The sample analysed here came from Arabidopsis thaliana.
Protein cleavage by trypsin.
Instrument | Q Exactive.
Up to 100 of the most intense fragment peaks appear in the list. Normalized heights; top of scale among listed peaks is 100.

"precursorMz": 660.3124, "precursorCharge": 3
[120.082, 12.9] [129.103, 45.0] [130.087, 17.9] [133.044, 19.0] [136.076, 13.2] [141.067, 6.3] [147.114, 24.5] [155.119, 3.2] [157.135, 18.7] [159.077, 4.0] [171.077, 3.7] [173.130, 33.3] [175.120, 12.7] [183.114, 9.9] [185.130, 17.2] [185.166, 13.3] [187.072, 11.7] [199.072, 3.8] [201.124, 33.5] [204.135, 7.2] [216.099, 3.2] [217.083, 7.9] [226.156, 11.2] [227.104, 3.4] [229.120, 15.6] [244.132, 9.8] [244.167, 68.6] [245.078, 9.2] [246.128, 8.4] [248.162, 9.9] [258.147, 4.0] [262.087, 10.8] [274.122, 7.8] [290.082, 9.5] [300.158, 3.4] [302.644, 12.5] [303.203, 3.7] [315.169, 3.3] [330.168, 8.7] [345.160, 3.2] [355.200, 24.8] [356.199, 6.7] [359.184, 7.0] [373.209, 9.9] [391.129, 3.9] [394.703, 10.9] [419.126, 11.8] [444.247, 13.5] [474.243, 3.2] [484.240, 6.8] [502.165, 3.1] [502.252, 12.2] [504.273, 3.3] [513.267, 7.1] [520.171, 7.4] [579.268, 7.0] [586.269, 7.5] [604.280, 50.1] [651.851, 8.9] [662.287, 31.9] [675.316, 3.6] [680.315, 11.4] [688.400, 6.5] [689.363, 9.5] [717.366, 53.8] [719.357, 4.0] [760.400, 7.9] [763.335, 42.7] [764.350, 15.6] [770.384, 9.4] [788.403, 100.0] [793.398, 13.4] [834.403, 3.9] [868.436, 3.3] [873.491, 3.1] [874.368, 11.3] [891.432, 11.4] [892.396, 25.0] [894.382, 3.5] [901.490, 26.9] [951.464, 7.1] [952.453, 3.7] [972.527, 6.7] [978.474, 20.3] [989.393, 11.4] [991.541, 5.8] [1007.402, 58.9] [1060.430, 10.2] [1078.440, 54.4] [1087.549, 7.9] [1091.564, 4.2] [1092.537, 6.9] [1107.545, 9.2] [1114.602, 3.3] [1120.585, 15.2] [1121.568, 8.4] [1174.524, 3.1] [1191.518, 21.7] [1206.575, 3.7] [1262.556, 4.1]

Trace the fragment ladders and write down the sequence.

The neutral mass of the precursor (m/z 660.3124, 3+) is 1977.915 Da.

In the y series, reading runs from the C-terminus and begins at water plus a proton (19.018):
y1 147.114: +128.096 = K
y2 244.167: +97.053 = P
y3 373.209: +129.042 = E
y4 502.252: +129.043 = E
y5 662.287: +160.035 = C(+57.02)
y6 763.335: +101.048 = T
y8 1007.402: +244.067 = possibly D + E (order not shown)
y9 1078.440: +71.038 = A
y10 1191.518: +113.078 = L/I
y11 1262.556: +71.038 = A
Subtracting the last y ion from MH+: 716.37 = a gap of unknown composition

b series, N-terminal residue first, counted from a proton (1.007):
b2 244.132: +243.125 = possibly D + K, or R + S (order not shown)
b4 444.247: +200.115 = possibly L/I + S, or T + V (order not shown)
b5 604.280: +160.033 = C(+57.02)
b6 717.366: +113.086 = L/I
b7 788.403: +71.037 = A
b8 901.490: +113.087 = L/I
b9 972.527: +71.037 = A
b10 1087.549: +115.022 = D

b 1087.549 plus y 763.335 differs from the neutral mass plus two protons by 129.05 = E

Sequence with mass gaps: <gap 243.125><gap 200.115>C[Carbamidomethyl]LALADETC[Carbamidomethyl]EEPK. Read L as L or I.

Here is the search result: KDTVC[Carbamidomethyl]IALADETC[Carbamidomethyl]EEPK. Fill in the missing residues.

243.125 = KD (calculated 243.122)
200.115 = TV (calculated 200.116)
Its calculated mass is 1977.902 Da, and the precursor gives 1977.915.

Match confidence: firm
Interpreted peaks: 129.103 (y1-H2O) | 130.087 (y1-NH3) | 133.044 (imm. C(cam)) | 147.114 (y1) | 157.135 (internal IA-CO) | 159.077 (internal AD-CO) | 173.130 (internal TV-CO) | 183.114 (internal TV-H2O) | 185.130 (internal IA) | 187.072 (internal AD) | 199.072 (internal DT-H2O) | 201.124 (internal TV) | 217.083 (internal DT) | 226.156 (y2-H2O) | 227.104 (b2-NH3) | 244.132 (b2) | 244.167 (y2) | 245.078 (internal DE) | 246.128 (internal C[Carbamidomethyl]I-CO) | 262.087 (internal TC[Carbamidomethyl]) | 274.122 (internal C[Carbamidomethyl]I) | 290.082 (internal C[Carbamidomethyl]E) | 300.158 (internal LAD) | 302.644 (b5++) | 345.160 (internal C[Carbamidomethyl]IA) | 355.200 (y3-H2O) | 359.184 (b6++) | 373.209 (y3) | 391.129 (internal ETC[Carbamidomethyl]) | 394.703 (b7++) | 419.126 (internal C[Carbamidomethyl]EE) | 444.247 (b4) | 474.243 (internal TVC[Carbamidomethyl]I) | 484.240 (y4-H2O) | 502.252 (y4) | 520.171 (internal ETC[Carbamidomethyl]E) | 579.268 (y15+++) | 586.269 (b5-H2O) | 604.280 (b5) | 662.287 (y5) | 717.366 (b6) | 763.335 (y6) | 770.384 (b7-H2O) | 788.403 (b7) | 873.491 (a8) | 874.368 (y7-H2O) | 901.490 (b8) | 972.527 (b9) | 989.393 (y8-H2O) | 1007.402 (y8) | 1060.430 (y9-H2O) | 1078.440 (y9) | 1087.549 (b10) | 1191.518 (y10) | 1262.556 (y11)